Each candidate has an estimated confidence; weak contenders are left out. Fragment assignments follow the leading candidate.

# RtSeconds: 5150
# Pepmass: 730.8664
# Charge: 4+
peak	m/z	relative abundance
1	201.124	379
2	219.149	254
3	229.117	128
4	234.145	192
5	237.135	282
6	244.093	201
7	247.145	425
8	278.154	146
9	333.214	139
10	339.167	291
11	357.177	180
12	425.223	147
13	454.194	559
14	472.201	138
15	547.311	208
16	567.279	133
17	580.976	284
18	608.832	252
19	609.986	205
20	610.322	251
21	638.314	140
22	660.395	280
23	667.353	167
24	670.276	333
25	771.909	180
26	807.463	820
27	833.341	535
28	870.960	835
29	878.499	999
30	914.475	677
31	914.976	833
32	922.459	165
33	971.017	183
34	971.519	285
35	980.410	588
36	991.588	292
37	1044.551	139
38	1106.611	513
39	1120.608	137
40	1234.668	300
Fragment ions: 278.15 y2 +MK, 425.22 y3 +F, 667.35 y5 +LE, 771.91 y13^2+, 870.96 y15^2+ +PT, 580.98 y15^3+, 914.48 y16^2+ +S, 609.99 y16^3+, 971.02 y17^2+ +I, 1044.55 y18^2+ +F, 237.14 b2 +VH, 670.28 b5 +C[Carbamidomethyl]C[Carbamidomethyl]L, 833.34 b6 +Y, 980.41 b7 +F, 610.32 y16^3+ M+1, 914.98 y16^2+ M+1, 971.52 y17^2+ M+1
Likeliest peptide: VHC[Carbamidomethyl]C[Carbamidomethyl]LYFISPTGHSLRPLDLEFMK
Estimated confidence: 0.90
Could also be: nothing close
Mods: carbamidomethylation on C3 and carbamidomethylation on C4
Chemical formula: C132H202N34O35S3
Calculated monoisotopic mass: 2919.4234 Da
Mass error: +4.5 ppm
Intensity explained: 46%
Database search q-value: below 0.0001
Organism: Mus musculus
Precursor neutral mass: 2919.436 Da

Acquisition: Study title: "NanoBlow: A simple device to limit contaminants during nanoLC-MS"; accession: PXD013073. Organism: Mus musculus. Experimental condition: material: brain tryptic digest; dose: 100 ng peptide injected. The digestion used trypsin. Instrument: Q Exactive (fragmentation by HCD).